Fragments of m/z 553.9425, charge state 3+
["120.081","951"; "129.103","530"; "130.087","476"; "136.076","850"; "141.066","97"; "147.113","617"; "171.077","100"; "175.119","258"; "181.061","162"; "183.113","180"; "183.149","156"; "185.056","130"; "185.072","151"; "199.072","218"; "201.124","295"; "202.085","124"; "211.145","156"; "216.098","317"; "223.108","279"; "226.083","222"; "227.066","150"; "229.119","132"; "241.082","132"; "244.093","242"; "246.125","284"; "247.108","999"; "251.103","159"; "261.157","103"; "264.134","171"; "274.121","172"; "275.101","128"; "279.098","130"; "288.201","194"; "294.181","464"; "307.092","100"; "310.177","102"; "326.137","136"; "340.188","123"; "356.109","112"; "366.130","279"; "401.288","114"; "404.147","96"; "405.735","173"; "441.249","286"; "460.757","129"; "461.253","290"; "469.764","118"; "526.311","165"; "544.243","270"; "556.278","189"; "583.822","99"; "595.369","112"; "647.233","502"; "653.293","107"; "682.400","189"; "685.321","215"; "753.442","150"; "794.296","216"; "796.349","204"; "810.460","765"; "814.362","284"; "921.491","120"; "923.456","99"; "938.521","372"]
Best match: NESYDIQGASH(+57.02)LLR
ID confidence: 0.90
Not ruled out: none
Modifications: carbamidomethylation on H11
Calculated mass: 1658.8012 Da
Precursor error: +2.7 ppm
Backbone bonds with an ion: 11 of 13
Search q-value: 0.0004
Protein: AT02348p (UQCR-C2, Q9VV75)
Location: 65-78
Taxon: Drosophila melanogaster
Order taken from the database: N1-E2, S3-Y4
Assigned peaks:
mz,ion
175.119,y1 +R
288.201,y2 +L
401.288,y3 +L
595.369,y4 +H(+57.02)
682.400,y5 +S
753.442,y6 +A
810.460,y7 +G
405.735,y7++
938.521,y8 +Q
469.764,y8++
526.311,y9++ +I
583.822,y10++ +D
244.093,b2 +NE
921.491,y8-NH3
460.757,y8-H2O++
461.253,y8-NH3++
226.083,b2-H2O
227.066,b2-NH3
216.098,a2
366.130,internal-SYD
136.076,imm(Y)

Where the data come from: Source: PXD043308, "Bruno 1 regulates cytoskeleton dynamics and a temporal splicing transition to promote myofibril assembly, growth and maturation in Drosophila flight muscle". Sample organism: Drosophila melanogaster. Experimental condition: material: flight muscle. Cleaved with trypsin. Setup: Q Exactive HF, HCD.